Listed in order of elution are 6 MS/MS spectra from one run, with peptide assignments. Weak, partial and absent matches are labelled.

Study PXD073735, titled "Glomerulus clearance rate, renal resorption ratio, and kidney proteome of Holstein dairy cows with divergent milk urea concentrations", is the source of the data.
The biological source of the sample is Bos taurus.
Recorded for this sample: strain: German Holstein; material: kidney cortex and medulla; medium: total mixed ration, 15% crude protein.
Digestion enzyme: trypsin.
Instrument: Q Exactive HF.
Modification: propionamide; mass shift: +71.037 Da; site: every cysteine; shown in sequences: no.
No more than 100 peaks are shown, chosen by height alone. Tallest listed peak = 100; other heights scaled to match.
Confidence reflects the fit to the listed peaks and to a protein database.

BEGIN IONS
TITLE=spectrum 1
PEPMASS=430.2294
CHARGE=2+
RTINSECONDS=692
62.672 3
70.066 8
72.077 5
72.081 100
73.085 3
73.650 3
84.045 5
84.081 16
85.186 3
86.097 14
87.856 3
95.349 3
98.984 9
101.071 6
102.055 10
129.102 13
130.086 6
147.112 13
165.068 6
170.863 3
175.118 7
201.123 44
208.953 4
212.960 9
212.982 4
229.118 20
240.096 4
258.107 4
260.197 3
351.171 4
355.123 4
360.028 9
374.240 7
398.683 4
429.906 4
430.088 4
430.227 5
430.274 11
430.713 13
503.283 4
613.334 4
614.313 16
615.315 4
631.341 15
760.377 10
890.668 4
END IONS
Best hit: VEQENLK - 0.99
PTMs: none | Precursor error: -0.5 ppm | From protein: Ribose-5-phosphate isomerase (RPIA, Q3T186) | Position in protein: 73-79
Fragment ions:
147.112	y1
260.197	y2
374.240	y3
503.283	y4
631.341	y5
760.377	y6
229.118	b2
129.102	y1-H2O
130.086	y1-NH3
613.334	y5-H2O
614.313	y5-NH3
201.123	a2
430.227	precursor 2+
240.096	int EQ-H2O
258.107	int EQ
72.081	Imm-V
84.045	Imm-E-H2O
84.081	Imm-K-NH3
86.097	Imm-L/I
101.071	Imm-Q
102.055	Imm-E
73.085	Imm-V 13C
615.315	y5-NH3 13C

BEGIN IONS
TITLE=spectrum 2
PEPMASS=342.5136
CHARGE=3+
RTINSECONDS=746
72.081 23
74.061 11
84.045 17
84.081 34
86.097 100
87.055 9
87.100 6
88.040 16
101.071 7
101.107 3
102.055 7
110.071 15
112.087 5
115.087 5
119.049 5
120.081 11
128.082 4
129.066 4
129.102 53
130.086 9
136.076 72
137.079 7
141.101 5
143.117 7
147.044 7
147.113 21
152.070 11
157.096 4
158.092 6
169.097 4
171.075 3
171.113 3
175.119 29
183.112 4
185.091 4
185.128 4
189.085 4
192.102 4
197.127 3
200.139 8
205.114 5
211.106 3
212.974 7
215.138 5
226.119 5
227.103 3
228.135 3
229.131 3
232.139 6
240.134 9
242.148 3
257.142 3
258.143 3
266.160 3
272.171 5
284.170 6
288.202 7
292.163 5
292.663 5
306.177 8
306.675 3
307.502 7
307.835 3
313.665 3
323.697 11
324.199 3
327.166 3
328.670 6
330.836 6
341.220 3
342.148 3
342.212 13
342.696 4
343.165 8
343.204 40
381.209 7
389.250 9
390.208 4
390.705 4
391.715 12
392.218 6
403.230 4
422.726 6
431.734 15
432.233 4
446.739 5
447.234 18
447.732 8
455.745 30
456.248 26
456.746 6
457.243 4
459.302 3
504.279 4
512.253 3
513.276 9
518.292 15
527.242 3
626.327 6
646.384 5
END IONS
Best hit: YTDKETLR - 0.99
PTMs: none | Precursor error: +0.0 ppm | From protein: Probable E3 ubiquitin-protein ligase HERC4 (HERC4, A0A3Q1LS42) | Position in protein: 1058-1065
Fragment ions:
175.119	y1
288.202	y2
389.250	y3
518.292	y4
646.384	y5
323.697	y5 2+
381.209	y6 2+
431.734	y7 2+
158.092	y1-NH3
422.726	y7-H2O 2+
74.061	Imm-T
84.045	Imm-E-H2O
84.081	Imm-K-NH3
86.097	Imm-L/I
88.040	Imm-D
101.107	Imm-K
102.055	Imm-E
112.087	Imm-R-NH3
136.076	Imm-Y
87.100	Imm-L/I 13C
137.079	Imm-Y 13C
324.199	y5 2+ 13C
432.233	y7 2+ 13C

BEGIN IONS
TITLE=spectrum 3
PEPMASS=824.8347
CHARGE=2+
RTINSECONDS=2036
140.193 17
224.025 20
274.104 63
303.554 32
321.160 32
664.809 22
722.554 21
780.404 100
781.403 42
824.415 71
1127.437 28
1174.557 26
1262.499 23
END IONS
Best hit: TGDIAM(+15.99)M(+15.99)DEQGFCK - 0.60 or none of these - 0.40
Fragment ions:
321.160	y2
1262.499	y10
274.104	b3

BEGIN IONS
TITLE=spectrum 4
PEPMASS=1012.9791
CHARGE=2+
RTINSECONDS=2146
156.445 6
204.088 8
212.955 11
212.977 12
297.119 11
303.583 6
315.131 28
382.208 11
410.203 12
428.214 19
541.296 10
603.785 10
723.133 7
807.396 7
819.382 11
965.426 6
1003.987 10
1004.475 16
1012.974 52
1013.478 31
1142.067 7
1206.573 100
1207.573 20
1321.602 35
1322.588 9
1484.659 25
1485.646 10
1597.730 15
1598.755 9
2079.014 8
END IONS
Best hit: ENALLYDPQSSSSSNKER - 0.90
PTMs: none | Precursor error: -0.5 ppm | From protein: Aminopeptidase N (ANPEP, P79098) | Position in protein: 361-378
Fragment ions:
807.396	y7
1206.573	y11
603.785	y11 2+
1321.602	y12
1484.659	y13
1597.730	y14
315.131	b3
428.214	b4
541.296	b5
819.382	b7
297.119	b3-H2O
410.203	b4-H2O
1003.987	precursor-H2O 2+
1004.475	precursor-NH3 2+
1012.974	precursor 2+
1013.478	precursor 2+ 13C
1207.573	y11 13C

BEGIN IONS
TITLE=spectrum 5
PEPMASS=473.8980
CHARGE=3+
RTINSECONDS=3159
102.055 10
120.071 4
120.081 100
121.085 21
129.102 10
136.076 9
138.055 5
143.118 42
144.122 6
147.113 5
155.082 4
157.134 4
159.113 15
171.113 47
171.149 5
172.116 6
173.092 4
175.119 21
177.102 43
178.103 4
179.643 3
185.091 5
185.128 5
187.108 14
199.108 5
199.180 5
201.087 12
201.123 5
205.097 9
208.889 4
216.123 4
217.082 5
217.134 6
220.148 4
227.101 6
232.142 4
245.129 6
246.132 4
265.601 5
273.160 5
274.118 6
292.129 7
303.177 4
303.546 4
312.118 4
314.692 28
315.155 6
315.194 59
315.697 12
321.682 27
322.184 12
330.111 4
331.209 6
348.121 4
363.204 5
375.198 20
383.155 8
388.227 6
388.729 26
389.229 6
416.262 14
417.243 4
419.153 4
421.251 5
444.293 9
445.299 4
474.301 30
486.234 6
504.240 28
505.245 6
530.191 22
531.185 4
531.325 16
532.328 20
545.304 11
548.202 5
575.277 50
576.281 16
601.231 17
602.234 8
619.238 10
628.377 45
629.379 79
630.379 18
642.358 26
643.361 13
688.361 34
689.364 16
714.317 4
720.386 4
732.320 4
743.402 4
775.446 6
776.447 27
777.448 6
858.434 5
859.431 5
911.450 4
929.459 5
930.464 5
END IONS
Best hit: EAEAM(+15.99)ALLAEAER - 0.99
PTMs: oxidation on M5 | Precursor error: +0.7 ppm | From protein: Alpha-soluble NSF attachment protein (NAPA, P81125) | Position in protein: 7-19
Fragment ions:
175.119	y1
375.198	y3
504.240	y4
575.277	y5
688.361	y6
201.087	b2
548.202	b5
619.238	b6
732.320	b7
486.234	y4-H2O
312.118	b3-H2O
383.155	b4-H2O
530.191	b5-H2O
601.231	b6-H2O
714.317	b7-H2O
102.055	a1
173.092	a2
330.111	int EAM(+15.99)-H2O
348.121	int EAM(+15.99)
505.245	y4 13C
576.281	y5 13C
602.234	b6-H2O 13C
689.364	y6 13C
Another precursor seems to contribute: GFSVVADTPELQR (3+), giving b2 205.097, b3 292.129, y2 303.177, y3 416.262, y4 545.304, y5 642.358, y6 743.402, y7 858.434

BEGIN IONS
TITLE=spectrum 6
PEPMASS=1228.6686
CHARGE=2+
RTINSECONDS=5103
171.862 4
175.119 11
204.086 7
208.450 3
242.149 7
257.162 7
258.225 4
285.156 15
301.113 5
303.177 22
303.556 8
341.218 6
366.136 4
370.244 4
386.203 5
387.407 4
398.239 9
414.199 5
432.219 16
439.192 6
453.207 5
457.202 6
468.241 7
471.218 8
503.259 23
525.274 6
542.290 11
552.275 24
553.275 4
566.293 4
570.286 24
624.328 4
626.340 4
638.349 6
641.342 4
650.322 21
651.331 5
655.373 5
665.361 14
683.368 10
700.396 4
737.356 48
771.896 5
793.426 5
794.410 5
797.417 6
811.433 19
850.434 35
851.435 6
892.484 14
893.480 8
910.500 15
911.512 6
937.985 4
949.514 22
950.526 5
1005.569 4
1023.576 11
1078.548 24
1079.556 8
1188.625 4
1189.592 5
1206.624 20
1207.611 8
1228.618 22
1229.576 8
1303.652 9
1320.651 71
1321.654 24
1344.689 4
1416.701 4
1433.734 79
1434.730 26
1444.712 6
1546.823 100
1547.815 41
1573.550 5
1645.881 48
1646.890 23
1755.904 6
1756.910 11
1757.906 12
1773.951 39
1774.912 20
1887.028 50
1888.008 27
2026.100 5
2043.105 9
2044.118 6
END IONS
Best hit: LGDGAGVLQVLLNQEVLSFAEQR - 0.90
PTMs: none | Precursor error: +6.3 ppm | From protein: Sushi domain containing 2 (SUSD2, F1MSE7) | Position in protein: 545-567
Fragment ions:
175.119	y1
303.177	y2
432.219	y3
503.259	y4
650.322	y5
737.356	y6
850.434	y7
949.514	y8
1078.548	y9
1206.624	y10
1320.651	y11
1433.734	y12
1546.823	y13
1645.881	y14
1773.951	y15
1887.028	y16
2043.105	y18
414.199	b5
471.218	b6
570.286	b7
683.368	b8
811.433	b9
910.500	b10
1023.576	b11
1189.592	y10-NH3
1416.701	y12-NH3
1755.904	y15-H2O
1756.910	y15-NH3
2026.100	y18-NH3
453.207	b6-H2O
552.275	b7-H2O
665.361	b8-H2O
793.426	b9-H2O
794.410	b9-NH3
892.484	b10-H2O
1005.569	b11-H2O
386.203	a5
542.290	a7
655.373	a8
242.149	int LQ
285.156	int GAGV
301.113	int GDGA
341.218	int VLQ
398.239	int GVLQ
553.275	b7-H2O 13C
651.331	y5 13C
851.435	y7 13C
893.480	b10-H2O 13C
1079.556	y9 13C
1321.654	y11 13C
1434.730	y12 13C
1547.815	y13 13C
1646.890	y14 13C
1757.906	y15-NH3 13C
2044.118	y18 13C